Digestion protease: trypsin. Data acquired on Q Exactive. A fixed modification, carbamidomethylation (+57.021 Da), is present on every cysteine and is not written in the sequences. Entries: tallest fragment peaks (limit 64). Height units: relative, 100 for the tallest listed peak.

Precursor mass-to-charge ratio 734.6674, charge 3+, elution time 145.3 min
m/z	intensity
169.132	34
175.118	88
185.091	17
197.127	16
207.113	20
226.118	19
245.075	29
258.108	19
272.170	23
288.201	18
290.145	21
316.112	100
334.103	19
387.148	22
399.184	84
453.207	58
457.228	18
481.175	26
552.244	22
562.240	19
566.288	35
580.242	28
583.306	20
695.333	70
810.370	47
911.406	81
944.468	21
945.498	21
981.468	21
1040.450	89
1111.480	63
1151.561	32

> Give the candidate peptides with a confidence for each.
  FSMDVPVSDLAETDEIYDR, 0.99

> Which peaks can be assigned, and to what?
- 175.118: y_1
- 290.145: y_2
- 453.207: y_3
- 566.288: y_4
- 695.333: y_5
- 911.406: y_7
- 1040.450: y_8
- 1111.480: y_9
- 481.175: b_4
- 580.242: b_5
- 207.113: a_2
- 552.244: a_5
- 169.132: internal VP-28
- 197.127: internal VP
- 245.075: internal DE
- 334.103: internal SMD
- 399.184: internal PVSD
- 583.306: internal PVSDLA

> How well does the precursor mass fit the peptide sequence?
The error is -1.4 ppm relative to the theoretical m/z of 734.6684.

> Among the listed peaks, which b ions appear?
b4 and b5.

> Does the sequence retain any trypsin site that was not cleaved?
It has none.

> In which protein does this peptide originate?
Ankyrin 2 (ANK2, F7H4E8, Macaca mulatta), residues 2900 to 2918; number of other genes with the same peptide: 1.